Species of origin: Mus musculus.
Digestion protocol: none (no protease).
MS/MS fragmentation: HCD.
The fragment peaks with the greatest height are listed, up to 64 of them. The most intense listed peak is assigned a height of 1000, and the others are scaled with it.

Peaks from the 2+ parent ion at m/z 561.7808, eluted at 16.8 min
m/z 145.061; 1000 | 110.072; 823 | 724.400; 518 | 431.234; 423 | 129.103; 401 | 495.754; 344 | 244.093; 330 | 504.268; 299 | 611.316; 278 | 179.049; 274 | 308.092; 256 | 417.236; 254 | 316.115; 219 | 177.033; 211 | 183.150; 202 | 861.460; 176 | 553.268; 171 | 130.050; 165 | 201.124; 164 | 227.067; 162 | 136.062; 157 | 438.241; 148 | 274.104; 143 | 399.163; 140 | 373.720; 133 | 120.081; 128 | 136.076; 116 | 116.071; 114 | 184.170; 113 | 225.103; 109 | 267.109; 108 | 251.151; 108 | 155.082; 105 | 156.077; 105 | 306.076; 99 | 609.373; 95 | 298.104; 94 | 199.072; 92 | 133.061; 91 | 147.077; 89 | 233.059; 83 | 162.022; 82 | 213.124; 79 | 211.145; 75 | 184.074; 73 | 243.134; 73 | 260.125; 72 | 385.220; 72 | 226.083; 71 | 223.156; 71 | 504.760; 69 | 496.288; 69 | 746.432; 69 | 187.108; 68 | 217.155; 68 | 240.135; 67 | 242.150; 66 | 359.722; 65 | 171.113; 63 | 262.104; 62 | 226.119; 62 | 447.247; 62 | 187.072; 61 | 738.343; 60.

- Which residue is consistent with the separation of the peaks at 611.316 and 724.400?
  The gap comes to 113.084. The residue that fits is leucine or isoleucine (L/I), residue mass 113.084.

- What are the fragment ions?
  immonium H (110.072) | y1 (133.061) | a2 (201.124) | y2-H2O (244.093) | y2 (262.104) | b3 (385.220) | y3 (399.163) | b7++ (431.234) | b8++ (495.754) | IRPE internal (496.288) | y8++ (504.268) | precursor-NH3++ (553.268) | b5 (611.316) | b6 (724.400) | y6 (738.343) | b7 (861.460)

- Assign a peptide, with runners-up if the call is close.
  {"DIRPEIHEN": "near certain"}

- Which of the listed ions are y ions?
  y1, y2, y3, y6 and y8.